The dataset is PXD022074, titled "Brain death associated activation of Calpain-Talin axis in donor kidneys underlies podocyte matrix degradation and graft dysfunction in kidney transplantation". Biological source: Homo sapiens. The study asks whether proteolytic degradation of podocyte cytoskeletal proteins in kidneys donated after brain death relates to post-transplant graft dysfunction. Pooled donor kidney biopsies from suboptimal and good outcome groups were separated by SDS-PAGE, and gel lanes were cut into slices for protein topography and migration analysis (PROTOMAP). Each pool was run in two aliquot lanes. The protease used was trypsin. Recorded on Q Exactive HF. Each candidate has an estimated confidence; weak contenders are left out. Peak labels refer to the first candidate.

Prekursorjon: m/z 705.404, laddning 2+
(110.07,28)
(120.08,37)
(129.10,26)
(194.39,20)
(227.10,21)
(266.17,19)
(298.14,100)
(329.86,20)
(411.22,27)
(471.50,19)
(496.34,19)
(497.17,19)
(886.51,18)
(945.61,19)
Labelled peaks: 886.51 y9, 227.10 b2 +[+26.0157]-EA, 298.14 b3 +A, 411.22 b4 +L, 129.10 y1-H2O
First choice: [+26.0157]-EAALILGVSPTANK, probability 40%
Observed mass: 1408.793 Da